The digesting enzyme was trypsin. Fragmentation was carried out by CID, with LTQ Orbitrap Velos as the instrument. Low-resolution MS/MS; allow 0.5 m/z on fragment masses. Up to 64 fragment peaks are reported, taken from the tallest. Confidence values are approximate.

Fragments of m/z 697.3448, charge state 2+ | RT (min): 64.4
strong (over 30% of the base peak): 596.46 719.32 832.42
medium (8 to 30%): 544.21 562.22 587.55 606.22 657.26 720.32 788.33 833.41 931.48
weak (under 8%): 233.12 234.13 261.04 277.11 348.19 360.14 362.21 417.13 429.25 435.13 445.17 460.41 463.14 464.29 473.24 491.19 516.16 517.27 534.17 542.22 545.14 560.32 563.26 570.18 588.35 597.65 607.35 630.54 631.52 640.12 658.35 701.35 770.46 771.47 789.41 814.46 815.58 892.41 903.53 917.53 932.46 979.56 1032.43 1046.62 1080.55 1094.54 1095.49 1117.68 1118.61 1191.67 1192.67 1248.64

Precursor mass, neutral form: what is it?
Taking the proton mass 1.00728 off the m/z and then multiplying by 2 gives 1392.675 Da.

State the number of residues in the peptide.
Length: 12 residues.

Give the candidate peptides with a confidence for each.
DSPYVIIDENTK, confident, 99%

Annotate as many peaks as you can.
{"360.14": "y6^2", "362.21": "y3", "445.17": "b4-H2O", "463.14": "b4", "464.29": "b4 iso1", "473.24": "y4-H2O", "491.19": "y4", "534.17": "a5", "544.21": "b5-H2O", "545.14": "b5-H2O iso1", "562.22": "b5", "563.26": "b5 iso1", "587.55": "y10-H2O^2", "596.46": "y10^2", "606.22": "y5", "607.35": "y5 iso1", "657.26": "b6-H2O", "658.35": "b6-H2O iso1", "719.32": "y6", "720.32": "y6 iso1", "770.46": "b7-H2O", "771.47": "b7-H2O iso1", "788.33": "b7", "789.41": "b7 iso1", "814.46": "y7-H2O", "832.42": "y7", "833.41": "y7 iso1", "931.48": "y8", "932.46": "y8 iso1", "1032.43": "b9", "1094.54": "y9", "1095.49": "y9 iso1", "1191.67": "y10", "1192.67": "y10 iso1"}

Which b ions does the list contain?
b4, b5, b7 and b9.

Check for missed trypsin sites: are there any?
No, none.